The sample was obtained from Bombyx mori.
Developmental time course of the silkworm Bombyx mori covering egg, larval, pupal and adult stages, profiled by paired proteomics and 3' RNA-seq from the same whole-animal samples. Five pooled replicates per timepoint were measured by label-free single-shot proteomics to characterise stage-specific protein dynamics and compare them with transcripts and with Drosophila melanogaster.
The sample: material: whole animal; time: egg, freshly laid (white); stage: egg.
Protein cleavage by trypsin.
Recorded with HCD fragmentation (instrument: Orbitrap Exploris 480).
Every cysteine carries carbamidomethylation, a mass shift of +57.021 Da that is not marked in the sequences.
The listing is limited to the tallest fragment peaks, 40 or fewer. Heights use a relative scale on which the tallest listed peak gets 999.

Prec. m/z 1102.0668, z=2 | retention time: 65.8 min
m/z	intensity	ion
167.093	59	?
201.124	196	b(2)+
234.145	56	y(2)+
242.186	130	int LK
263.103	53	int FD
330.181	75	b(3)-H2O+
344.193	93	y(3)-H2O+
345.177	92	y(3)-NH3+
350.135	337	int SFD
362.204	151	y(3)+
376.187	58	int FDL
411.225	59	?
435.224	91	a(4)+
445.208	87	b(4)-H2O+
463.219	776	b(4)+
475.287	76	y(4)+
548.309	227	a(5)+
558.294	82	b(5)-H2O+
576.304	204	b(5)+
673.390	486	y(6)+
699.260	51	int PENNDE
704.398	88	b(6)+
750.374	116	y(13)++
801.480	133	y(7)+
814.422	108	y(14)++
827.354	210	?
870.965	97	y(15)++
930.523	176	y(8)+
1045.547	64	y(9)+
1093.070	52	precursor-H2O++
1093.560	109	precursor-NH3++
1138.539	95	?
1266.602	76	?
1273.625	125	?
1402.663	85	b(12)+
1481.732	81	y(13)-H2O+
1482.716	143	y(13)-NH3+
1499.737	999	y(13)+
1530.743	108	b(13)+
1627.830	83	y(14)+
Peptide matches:
1. ISFDLKPENNDEKPTIQSK | 99%
Matched intensity: 90%
Bond coverage: 11 of 18
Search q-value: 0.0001
Neutral mass: 2202.119 Da